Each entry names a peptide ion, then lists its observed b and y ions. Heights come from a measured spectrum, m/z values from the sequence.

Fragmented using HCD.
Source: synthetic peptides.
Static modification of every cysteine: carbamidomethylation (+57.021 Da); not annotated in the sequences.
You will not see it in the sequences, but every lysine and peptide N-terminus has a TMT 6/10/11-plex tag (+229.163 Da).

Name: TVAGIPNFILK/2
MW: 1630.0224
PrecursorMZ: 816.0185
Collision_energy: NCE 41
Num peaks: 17
331.218 51 b(1)
376.276 48 y(1)
430.286 34 b(2)
489.360 35 y(2)
501.323 35 b(3)
558.345 100 b(4)
602.444 11 y(3)
671.429 35 b(5)
749.512 6 y(4)
863.555 3 y(5)
882.525 6 b(7)
960.608 29 y(6)
1029.593 3 b(8)
1073.692 1 y(7)
1130.714 2 y(8)
1142.677 1 b(9)
1201.751 2 y(9)

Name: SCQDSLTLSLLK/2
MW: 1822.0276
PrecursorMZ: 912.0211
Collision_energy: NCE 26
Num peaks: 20
317.202 15 b(1)
376.276 81 y(1)
477.233 9 b(2)
489.360 37 y(2)
602.444 15 y(3)
689.476 39 y(4)
720.318 100 b(4)
802.560 16 y(5)
807.350 9 b(5)
920.435 31 b(6)
1016.692 10 y(7)
1021.482 20 b(7)
1103.724 87 y(8)
1134.566 28 b(8)
1218.751 9 y(9)
1221.598 21 b(9)
1334.682 17 b(10)
1346.809 7 y(10)
1447.766 44 b(11)
1506.840 8 y(11)

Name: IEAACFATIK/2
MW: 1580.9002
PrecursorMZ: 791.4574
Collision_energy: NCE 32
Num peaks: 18
343.254 59 b(1)
376.276 100 y(1)
472.297 74 b(2)
489.360 36 y(2)
543.334 49 b(3)
590.407 43 y(3)
614.371 43 b(4)
661.445 36 y(4)
774.402 42 b(5)
808.513 28 y(5)
921.470 30 b(6)
968.544 33 y(6)
992.507 35 b(7)
1039.581 28 y(7)
1093.555 32 b(8)
1110.618 30 y(8)
1206.639 12 b(9)
1239.661 38 y(9)